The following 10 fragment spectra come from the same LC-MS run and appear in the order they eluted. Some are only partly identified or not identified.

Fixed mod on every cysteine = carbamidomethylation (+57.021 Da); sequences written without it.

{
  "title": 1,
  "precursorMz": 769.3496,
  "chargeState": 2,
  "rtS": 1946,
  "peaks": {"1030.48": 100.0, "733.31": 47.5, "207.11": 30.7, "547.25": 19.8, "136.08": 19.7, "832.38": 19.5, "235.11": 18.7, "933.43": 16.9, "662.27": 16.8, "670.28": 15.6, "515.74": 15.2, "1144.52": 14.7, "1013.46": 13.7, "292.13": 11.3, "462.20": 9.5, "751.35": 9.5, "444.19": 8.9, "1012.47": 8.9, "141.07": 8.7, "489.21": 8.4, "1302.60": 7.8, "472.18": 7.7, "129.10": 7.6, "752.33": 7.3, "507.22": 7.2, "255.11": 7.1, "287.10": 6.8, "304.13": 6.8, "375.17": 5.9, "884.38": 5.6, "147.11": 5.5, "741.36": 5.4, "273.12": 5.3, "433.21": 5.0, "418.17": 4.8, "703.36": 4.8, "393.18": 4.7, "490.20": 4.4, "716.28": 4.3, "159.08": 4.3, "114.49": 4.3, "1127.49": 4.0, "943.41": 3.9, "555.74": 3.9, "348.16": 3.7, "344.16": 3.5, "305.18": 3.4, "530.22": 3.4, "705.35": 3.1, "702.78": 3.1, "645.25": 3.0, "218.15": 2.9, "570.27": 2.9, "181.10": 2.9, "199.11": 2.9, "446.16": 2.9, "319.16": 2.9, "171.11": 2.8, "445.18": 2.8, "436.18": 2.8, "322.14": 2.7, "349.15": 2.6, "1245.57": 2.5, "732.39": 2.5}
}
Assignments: 129.10 [y1-H2O], 136.08 [imm(Y)], 141.07 [int. GT-H2O], 147.11 [y1], 159.08 [int. GT], 171.11 [int. VA], 181.10 [int. PT-H2O], 199.11 [int. PT], 207.11 [a2], 235.11 [b2], 255.11 [int. GTN-H2O], 273.12 [int. GTN], 292.13 [b3], 304.13 [int. YGT-H2O], 319.16 [y3], 322.14 [int. YGT], 375.17 [b4-H2O], 393.18 [b4], 433.21 [y4], 436.18 [int. YGTN], 489.21 [b5-H2O], 490.20 [b5-NH3], 507.22 [b5], 515.74 [y10^2+], 530.22 [y5-NH3], 547.25 [y5], 645.25 [y6-NH3], 662.27 [y6], 716.28 [y7-NH3], 733.31 [y7], 832.38 [y8], 933.43 [y9], 1012.47 [y10-H2O], 1013.46 [y10-NH3], 1030.48 [y10], 1127.49 [y11-NH3], 1144.52 [y11], 1245.57 [y12], 1302.60 [y13]
Call: AYGTNPTVADNNGDK selected as M+1 (near certain)
Cleavages seen: 12 of 14
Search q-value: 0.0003
Protein: Uncharacterized protein (PBR_1468, D8DTI4)
Neutral mass: 1536.685 Da (M+1 peak)

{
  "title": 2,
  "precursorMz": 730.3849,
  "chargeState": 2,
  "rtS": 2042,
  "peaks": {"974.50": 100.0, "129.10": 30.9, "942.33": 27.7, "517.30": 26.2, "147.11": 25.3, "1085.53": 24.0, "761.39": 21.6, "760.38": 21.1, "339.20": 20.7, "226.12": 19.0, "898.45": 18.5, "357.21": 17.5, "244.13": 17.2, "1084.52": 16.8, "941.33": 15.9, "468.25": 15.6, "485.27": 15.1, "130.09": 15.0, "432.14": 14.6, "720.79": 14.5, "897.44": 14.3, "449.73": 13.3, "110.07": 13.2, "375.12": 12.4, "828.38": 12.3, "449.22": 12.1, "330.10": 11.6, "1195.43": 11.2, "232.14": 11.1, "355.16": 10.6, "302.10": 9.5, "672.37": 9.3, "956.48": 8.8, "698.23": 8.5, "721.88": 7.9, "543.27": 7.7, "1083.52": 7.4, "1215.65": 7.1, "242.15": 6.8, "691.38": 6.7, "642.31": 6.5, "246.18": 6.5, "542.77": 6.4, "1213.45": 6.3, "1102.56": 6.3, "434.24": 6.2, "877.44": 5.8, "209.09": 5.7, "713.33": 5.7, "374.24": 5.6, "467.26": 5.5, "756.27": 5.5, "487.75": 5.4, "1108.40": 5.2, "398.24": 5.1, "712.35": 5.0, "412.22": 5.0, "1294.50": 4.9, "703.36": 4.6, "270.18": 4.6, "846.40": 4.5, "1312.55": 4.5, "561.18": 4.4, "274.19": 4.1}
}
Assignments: 129.10 [y1-H2O], 130.09 [y1-NH3], 147.11 [y1], 226.12 [b2-H2O], 242.15 [int. LQ], 244.13 [b2], 339.20 [b3-H2O], 357.21 [b3], 412.22 [int. PGEK], 434.24 [y3], 467.26 [b4-H2O], 468.25 [b4-NH3], 485.27 [b4], 487.75 [y8^2+], 542.77 [y9-H2O^2+], 543.27 [y9-NH3^2+], 642.31 [int. PGEKET], 672.37 [y11^2+], 691.38 [y5], 877.44 [y7], 956.48 [y8-H2O], 974.50 [y8], 1085.53 [y9-NH3], 1102.56 [y9], 1215.65 [y10]
Call: DKLQPGEKETWK selected as M+1 (near certain)
Cleavages seen: 8 of 11
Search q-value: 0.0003
Protein: Alpha-2-macroglobulin family N-region (PBR_0909, D8DVA9)
Neutral mass: 1458.755 Da (M+1 peak)

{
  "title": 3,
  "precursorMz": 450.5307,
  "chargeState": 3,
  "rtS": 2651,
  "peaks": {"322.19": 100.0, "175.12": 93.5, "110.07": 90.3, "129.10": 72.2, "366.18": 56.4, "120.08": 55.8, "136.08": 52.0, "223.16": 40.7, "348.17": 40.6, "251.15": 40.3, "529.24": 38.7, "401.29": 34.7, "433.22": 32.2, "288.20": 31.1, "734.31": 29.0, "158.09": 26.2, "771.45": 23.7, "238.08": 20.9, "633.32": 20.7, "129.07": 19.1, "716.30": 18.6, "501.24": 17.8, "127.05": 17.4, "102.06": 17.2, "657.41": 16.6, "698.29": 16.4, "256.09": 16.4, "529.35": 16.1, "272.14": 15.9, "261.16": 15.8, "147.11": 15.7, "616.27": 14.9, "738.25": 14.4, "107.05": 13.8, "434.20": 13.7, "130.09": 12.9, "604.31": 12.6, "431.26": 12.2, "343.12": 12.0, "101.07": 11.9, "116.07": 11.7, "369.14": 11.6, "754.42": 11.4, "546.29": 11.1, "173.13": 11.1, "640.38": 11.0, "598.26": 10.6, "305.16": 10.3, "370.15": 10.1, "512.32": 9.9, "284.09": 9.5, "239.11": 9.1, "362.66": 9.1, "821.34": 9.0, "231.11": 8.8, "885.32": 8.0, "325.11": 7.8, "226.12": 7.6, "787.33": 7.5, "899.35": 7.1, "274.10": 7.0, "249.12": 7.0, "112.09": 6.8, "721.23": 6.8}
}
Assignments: 102.06 [imm(E)], 110.07 [imm(H)], 112.09 [imm(R-NH3)], 120.08 [imm(F)], 136.08 [imm(Y)], 158.09 [y1-NH3], 175.12 [y1], 223.16 [a2], 226.12 [y3^2+], 251.15 [b2], 284.09 [int. N[Ammonia-loss]GE], 305.16 [y2-NH3], 322.19 [y2], 348.17 [b3-H2O], 366.18 [b3], 433.22 [y3-H2O], 434.20 [y3-NH3], 501.24 [a4], 529.24 [b4], 598.26 [b5-H2O], 616.27 [b5], 716.30 [y6-H2O], 734.31 [y6], 821.34 [y7], 899.35 [b8]
Call: HIDYSN[Ammonia-loss]GEEFR (likely)
Neutral mass: 1348.570 Da

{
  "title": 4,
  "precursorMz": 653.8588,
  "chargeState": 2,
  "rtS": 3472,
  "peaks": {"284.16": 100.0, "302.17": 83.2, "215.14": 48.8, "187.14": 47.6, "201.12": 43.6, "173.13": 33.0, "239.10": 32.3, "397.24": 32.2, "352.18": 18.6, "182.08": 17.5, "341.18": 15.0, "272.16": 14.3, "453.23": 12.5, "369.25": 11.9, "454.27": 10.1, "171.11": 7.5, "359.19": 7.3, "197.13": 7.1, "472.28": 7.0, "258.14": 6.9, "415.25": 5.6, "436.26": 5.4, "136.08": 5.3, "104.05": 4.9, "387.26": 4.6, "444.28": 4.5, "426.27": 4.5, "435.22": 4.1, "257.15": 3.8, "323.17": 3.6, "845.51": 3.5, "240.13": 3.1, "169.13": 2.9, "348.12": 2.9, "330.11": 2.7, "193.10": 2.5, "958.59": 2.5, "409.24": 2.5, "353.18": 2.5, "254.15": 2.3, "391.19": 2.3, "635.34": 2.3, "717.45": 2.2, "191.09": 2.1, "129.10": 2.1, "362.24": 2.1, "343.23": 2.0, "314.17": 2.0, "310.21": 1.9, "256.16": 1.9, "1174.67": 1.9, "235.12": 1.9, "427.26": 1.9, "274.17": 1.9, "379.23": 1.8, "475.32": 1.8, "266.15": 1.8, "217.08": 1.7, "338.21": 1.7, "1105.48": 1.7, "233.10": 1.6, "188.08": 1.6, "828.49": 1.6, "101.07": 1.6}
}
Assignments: 101.07 [imm(Q)], 104.05 [imm(M)], 129.10 [y1-H2O], 191.09 [a2], 330.11 [b3-H2O], 348.12 [b3], 362.24 [y3], 475.32 [y4], 717.45 [y6], 845.51 [y7], 958.59 [y8], 1174.67 [y10]
Call: MSELQEIISKK selected as M+1 (likely)
Neutral mass: 1305.703 Da (M+1 peak)

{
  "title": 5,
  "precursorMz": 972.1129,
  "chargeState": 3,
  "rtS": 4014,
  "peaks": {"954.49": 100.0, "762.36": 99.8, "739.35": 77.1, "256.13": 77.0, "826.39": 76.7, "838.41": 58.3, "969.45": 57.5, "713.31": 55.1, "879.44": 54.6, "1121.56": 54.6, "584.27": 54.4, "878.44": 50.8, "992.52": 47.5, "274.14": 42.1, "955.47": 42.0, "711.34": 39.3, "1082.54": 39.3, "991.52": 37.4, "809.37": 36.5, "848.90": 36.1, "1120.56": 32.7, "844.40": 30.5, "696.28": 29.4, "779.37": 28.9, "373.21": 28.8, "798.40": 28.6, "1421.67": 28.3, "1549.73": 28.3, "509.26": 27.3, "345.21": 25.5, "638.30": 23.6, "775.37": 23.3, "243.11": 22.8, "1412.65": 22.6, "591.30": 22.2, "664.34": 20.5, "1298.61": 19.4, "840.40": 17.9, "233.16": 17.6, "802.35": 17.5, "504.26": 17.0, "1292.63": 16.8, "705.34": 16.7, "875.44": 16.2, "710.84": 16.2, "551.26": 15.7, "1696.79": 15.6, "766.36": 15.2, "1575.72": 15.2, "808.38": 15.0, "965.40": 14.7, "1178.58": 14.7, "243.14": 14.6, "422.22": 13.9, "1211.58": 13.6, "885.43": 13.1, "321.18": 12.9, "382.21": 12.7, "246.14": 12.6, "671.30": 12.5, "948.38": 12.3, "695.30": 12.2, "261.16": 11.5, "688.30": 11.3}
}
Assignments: 246.14 [a3], 256.13 [b3-H2O], 274.14 [b3], 321.18 [y3], 345.21 [a4], 373.21 [b4], 422.22 [y4], 509.26 [y5], 638.30 [y6], 688.30 [int. PTFNNN], 739.35 [y7], 838.41 [y8], 969.45 [y9], 1082.54 [y10], 1211.58 [y11], 1298.61 [y12], 1412.65 [y13], 1575.72 [y14]
Call: TTAVPTFNNNNYYNSELMVTESTSSK selected as M+2 (likely); or TTAVPTFNNN[Deamidated]NYYNSELMVTESTSSK selected as M+1 (long shot); or TTAVPTFN[Deamidated]NNNYYNSELMVTESTSSK selected as M+1 (long shot); or TTAVPTFNN[Deamidated]NNYYNSELMVTESTSSK selected as M+1 (long shot)
Protein: Putative fibronectin, type III domain protein (PBR_0604, D8DZJ8)
Neutral mass: 2913.317 Da (M+2 peak)

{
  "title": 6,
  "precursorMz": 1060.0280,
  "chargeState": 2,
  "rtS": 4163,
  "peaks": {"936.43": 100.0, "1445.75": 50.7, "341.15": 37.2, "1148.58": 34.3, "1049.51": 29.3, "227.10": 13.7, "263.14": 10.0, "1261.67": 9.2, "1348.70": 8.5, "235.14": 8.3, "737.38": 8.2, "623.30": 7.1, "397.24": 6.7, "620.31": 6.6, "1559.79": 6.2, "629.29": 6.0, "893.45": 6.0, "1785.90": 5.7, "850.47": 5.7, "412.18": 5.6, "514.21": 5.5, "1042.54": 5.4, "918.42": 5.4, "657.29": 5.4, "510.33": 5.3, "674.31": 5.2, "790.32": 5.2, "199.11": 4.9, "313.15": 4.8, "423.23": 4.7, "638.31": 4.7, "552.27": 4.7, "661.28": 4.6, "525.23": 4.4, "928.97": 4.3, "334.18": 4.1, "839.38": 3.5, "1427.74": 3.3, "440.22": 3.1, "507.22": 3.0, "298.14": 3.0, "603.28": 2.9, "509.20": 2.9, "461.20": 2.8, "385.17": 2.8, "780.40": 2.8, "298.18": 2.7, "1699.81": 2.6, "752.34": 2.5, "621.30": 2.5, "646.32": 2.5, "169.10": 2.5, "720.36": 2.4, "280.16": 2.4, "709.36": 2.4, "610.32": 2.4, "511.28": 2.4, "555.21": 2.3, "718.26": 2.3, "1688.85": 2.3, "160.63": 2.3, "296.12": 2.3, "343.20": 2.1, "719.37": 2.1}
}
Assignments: 169.10 [int. AP], 199.11 [int. PE-CO], 227.10 [int. PE], 235.14 [a2], 263.14 [b2], 280.16 [int. PSI-H2O], 298.14 [int. APE], 298.18 [int. PSI], 334.18 [b3], 341.15 [int. PEN], 385.17 [int. PSEA], 397.24 [int. PSIV], 423.23 [y3], 461.20 [int. YAPE], 510.33 [int. PSIVI], 514.21 [int. PSEAE], 525.23 [int. PENPS], 552.27 [y4], 623.30 [y5], 638.31 [int. PENPSI], 646.32 [a6], 657.29 [b6-NH3], 661.28 [int. PSEAEF], 674.31 [b6], 752.34 [y6], 780.40 [y14^2+], 839.38 [y7], 893.45 [y16^2+], 918.42 [y8-H2O], 928.97 [y17^2+], 936.43 [y8], 1049.51 [y9], 1148.58 [y10], 1261.67 [y11], 1348.70 [y12], 1427.74 [y13-H2O], 1445.75 [y13], 1559.79 [y14], 1688.85 [y15], 1785.90 [y16]
Call: VYAPENPSIVIPSEAEFEK (near certain)
Precursor mass error: -5.0 ppm
Cleavages seen: 15 of 18
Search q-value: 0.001
Protein: Peptidase, M16 family (PBR_0432, D8DUF2)
Neutral mass: 2118.041 Da
Cleavage: one end was not made by the enzyme

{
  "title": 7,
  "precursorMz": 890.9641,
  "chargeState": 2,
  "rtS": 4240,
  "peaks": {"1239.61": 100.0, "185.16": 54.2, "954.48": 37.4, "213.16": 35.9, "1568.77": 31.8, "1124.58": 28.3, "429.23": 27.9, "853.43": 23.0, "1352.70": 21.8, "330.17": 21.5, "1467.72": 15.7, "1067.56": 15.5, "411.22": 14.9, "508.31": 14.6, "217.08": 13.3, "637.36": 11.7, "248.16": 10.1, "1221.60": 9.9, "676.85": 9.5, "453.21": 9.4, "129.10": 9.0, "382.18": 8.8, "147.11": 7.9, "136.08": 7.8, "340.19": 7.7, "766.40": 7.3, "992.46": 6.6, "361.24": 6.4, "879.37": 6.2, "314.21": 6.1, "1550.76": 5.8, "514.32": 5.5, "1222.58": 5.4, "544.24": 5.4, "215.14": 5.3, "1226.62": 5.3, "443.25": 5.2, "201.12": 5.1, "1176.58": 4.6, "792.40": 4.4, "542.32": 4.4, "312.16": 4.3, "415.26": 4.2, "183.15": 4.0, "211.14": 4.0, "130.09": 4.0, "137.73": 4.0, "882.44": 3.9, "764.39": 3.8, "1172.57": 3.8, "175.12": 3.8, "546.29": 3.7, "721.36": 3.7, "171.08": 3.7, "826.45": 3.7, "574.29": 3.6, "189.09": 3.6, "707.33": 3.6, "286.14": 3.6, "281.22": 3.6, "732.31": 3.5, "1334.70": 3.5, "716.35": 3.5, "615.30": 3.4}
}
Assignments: 129.10 [y1-H2O], 130.09 [y1-NH3], 147.11 [y1], 171.08 [int. TS-H2O], 185.16 [a2], 189.09 [int. TS], 213.16 [b2], 215.14 [int. IT], 217.08 [int. TD], 248.16 [y2], 286.14 [int. LN[Deamidated]G], 312.16 [int. ITD-H2O], 314.21 [b3], 330.17 [int. ITD], 361.24 [y3], 411.22 [b4-H2O], 429.23 [b4], 443.25 [int. ITDL], 508.31 [y4], 514.32 [a5], 542.32 [b5], 637.36 [y5], 676.85 [y12^2+], 766.40 [y6], 853.43 [y7], 954.48 [y8], 1067.56 [y9], 1124.58 [y10], 1221.60 [y11-H2O], 1222.58 [y11-NH3], 1239.61 [y11], 1352.70 [y12], 1467.72 [y13], 1550.76 [y14-H2O], 1568.77 [y14]
Call: VITDLN[Deamidated]GLTSEEFLTK (near certain)
Precursor mass error: -0.3 ppm
Cleavages seen: 14 of 15
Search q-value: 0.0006
Protein: Uncharacterized protein (PBR_1993, D8DWG0)
Neutral mass: 1779.914 Da

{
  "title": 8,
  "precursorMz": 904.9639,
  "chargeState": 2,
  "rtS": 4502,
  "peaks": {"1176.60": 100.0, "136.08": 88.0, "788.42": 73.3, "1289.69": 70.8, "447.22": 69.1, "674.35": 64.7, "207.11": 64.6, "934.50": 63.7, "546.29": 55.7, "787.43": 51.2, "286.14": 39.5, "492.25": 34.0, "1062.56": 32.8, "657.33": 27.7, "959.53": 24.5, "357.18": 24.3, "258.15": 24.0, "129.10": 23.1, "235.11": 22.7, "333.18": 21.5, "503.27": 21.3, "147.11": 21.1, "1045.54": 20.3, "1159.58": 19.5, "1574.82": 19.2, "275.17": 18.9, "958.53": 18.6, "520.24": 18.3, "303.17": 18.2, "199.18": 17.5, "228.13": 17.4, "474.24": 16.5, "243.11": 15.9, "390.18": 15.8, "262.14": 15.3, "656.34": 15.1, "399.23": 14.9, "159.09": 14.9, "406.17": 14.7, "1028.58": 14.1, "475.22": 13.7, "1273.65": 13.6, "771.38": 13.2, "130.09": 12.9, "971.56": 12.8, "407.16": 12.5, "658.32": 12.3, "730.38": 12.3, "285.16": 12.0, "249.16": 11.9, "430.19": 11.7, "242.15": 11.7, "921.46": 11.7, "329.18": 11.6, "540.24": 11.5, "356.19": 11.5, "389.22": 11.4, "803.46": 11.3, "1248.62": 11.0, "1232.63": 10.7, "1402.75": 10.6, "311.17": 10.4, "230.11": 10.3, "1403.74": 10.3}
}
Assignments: 129.10 [y1-H2O], 130.09 [y1-NH3], 136.08 [imm(Y)], 147.11 [y1], 207.11 [a2], 228.13 [int. IN], 235.11 [b2], 242.15 [int. IQ], 243.11 [int. NQ], 262.14 [y2], 285.16 [int. VNA], 286.14 [int. N[Deamidated]GI], 333.18 [y3], 356.19 [int. INQ], 389.22 [int. QFI], 390.18 [int. NQF], 399.23 [int. N[Deamidated]GII], 407.16 [b4], 430.19 [y4-NH3], 447.22 [y4], 492.25 [a5], 520.24 [b5], 546.29 [y5], 656.34 [y6-H2O], 657.33 [y6-NH3], 674.35 [y6], 787.43 [y7], 934.50 [y8], 1045.54 [y9-NH3], 1062.56 [y9], 1159.58 [y10-NH3], 1176.60 [y10], 1289.69 [y11], 1574.82 [y14]
Call: AYN[Deamidated]GIINQFIQVNADK (very likely)
Precursor mass error: +1.5 ppm
Cleavages seen: 13 of 15
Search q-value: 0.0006
Protein: Glycoside hydrolase, family 28 (PBR_0609, D8DZK3)
Neutral mass: 1807.913 Da

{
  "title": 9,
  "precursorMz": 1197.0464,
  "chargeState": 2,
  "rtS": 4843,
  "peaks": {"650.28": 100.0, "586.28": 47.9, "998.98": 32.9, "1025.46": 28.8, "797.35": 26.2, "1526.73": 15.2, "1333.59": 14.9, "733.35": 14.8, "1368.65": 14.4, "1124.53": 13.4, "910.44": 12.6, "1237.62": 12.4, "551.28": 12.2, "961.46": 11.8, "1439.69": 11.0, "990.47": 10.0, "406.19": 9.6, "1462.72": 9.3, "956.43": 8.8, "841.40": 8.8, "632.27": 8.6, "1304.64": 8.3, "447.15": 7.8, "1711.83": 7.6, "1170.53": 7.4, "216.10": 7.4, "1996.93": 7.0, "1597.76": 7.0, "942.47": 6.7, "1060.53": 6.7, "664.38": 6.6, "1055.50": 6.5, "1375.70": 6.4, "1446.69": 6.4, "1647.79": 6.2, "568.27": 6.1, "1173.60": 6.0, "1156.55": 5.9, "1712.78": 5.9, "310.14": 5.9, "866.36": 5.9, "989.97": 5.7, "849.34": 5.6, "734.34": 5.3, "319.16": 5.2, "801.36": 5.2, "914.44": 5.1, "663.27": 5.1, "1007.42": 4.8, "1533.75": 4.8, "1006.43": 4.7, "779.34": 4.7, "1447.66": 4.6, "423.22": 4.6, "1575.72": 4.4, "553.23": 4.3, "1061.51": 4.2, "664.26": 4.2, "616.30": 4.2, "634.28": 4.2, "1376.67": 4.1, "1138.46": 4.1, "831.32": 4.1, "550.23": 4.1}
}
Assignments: 216.10 [b2], 319.16 [y3], 406.19 [y4], 447.15 [int. PM[Oxidation]SD], 553.23 [y5], 586.28 [y6-CH4SO], 632.27 [y6-H2O], 650.28 [y6], 663.27 [b7-H2O], 664.26 [b7-NH3], 733.35 [y7-CH4SO], 779.34 [y7-H2O], 797.35 [y7], 849.34 [b9-NH3], 866.36 [b9], 910.44 [y8], 961.46 [y9-CH4SO], 1006.43 [b11-H2O], 1007.42 [b11-H2O isotope], 1025.46 [y9], 1060.53 [y10-CH4SO], 1124.53 [y10], 1138.46 [b12-NH3], 1237.62 [y11], 1368.65 [y12], 1439.69 [y13], 1462.72 [y14-CH4SO], 1526.73 [y14], 1597.76 [y15], 1711.83 [y16]
Call: NTTGSGYNASAMLVDLFPM[Oxidation]SDGK selected as M+1 (near certain)
Cleavages seen: 15 of 22
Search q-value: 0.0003
Protein: RagB/SusD domain protein (PBR_1733, D8DW12)
Neutral mass: 2392.078 Da (M+1 peak)

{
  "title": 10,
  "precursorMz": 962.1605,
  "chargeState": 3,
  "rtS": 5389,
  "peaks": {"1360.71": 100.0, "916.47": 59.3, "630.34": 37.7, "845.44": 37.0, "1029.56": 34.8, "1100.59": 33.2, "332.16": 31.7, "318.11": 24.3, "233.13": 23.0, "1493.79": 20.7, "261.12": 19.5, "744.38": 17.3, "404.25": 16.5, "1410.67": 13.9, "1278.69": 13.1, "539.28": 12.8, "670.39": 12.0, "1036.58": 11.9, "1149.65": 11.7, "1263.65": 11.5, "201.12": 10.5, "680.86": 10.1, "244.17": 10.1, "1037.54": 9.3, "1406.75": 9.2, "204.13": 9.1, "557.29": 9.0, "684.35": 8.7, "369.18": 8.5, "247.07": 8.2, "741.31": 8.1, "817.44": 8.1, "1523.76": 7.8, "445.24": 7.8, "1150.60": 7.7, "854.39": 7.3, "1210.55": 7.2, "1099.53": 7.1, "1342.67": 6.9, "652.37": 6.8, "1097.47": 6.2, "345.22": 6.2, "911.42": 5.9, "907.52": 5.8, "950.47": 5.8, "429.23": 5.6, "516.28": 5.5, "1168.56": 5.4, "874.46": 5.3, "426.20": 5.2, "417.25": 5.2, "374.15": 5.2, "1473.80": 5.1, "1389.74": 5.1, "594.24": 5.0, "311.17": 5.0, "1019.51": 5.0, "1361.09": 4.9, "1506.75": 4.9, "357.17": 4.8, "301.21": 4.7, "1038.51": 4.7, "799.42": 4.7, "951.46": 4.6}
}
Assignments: 201.12 [b2], 233.13 [int. PY-CO], 244.17 [y2], 261.12 [int. PY], 332.16 [int. PYA], 345.22 [y3], 374.15 [int. MNQ], 429.23 [b4], 445.24 [int. LPYA], 516.28 [int. PYAIA], 539.28 [b6-H2O], 557.29 [b6], 630.34 [y6], 652.37 [b7-H2O], 680.86 [y13^2+], 744.38 [y7], 799.42 [b8-H2O], 817.44 [b8], 845.44 [y8], 874.46 [b9], 916.47 [y9], 1019.51 [b10-H2O], 1029.56 [y10], 1037.54 [b10], 1100.59 [y11], 1168.56 [b11], 1263.65 [y12], 1360.71 [y13], 1410.67 [b13], 1473.80 [y14], 1506.75 [b14-NH3], 1523.76 [b14]
Call: SLLDAGLFGYMNQLPYAIATNPSTTPK selected as M+1 (near certain)
Cleavages seen: 18 of 26
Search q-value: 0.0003
Protein: Na(+)-translocating NADH-quinone reductase subunit A (nqrA, D8DWC1)
Neutral mass: 2883.460 Da (M+1 peak)

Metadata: Species: Segatella baroniae B14. Recorded for this sample: strain: B14; material: cells; medium: M2-B. Enzyme: trypsin. Instrument: Q Exactive HF (fragmentation by HCD).